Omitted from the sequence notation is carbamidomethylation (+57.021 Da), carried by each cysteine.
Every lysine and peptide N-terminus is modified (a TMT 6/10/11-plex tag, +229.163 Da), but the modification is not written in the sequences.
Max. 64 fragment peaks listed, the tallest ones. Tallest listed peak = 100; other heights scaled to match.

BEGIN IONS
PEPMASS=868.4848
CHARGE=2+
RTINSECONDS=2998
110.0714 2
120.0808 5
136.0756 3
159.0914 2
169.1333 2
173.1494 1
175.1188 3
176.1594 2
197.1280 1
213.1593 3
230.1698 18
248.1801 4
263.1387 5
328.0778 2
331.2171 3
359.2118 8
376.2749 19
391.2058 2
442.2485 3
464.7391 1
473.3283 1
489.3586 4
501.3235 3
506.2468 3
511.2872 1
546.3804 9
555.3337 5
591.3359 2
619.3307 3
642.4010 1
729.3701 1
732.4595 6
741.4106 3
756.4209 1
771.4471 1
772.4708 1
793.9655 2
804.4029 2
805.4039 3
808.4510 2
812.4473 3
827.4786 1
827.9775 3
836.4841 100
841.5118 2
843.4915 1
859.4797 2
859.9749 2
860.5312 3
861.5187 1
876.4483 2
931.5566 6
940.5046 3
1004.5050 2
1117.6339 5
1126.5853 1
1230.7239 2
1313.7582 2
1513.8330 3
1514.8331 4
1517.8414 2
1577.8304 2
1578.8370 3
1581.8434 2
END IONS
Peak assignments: 376.27 (y1+ +K); 489.36 (y2+ +L); 546.38 (y3+ +G); 732.46 (y4+ +W); 931.56 (y6+ +AQ); 1117.63 (y7+ +W); 1230.72 (y8+ +I); 359.21 (b1+ +E); 506.25 (b2+ +M[+15.9949]); 619.33 (b3+ +I); 805.40 (b4+ +W); 876.45 (b5+ +A); 1004.51 (b6+ +Q); 843.49 (y5-NH3+); 1313.76 (y9-CH4SO+); 442.25 (b2-CH4SO+); 555.33 (b3-CH4SO+); 741.41 (b4-CH4SO+); 812.45 (b5-CH4SO+); 940.50 (b6-CH4SO+); 1126.59 (b7-CH4SO+); 331.22 (a1+); 591.34 (a3+); 836.48 (precursor-CH4SO++); 859.48 (precursor-H2O++); 859.97 (precursor-NH3++); 159.09 (Imm-W); 230.17 (cleaved tag)
Best match: EM[+15.9949]IWAQWGLK 99%
Calculated monoisotopic mass: 1734.9533 Da
Share of listed intensity explained: 73%
Bond coverage: 9 of 9
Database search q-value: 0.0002
Neutral mass: 1734.955 Da

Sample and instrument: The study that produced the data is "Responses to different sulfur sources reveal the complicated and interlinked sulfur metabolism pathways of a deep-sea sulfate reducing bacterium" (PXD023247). This one is from Oceanidesulfovibrio marinus. The sample: run type: fraction series; strain: CS1; material: cells. Digestion enzyme: trypsin. MS2 spectra: HCD, acquired on Q Exactive Plus.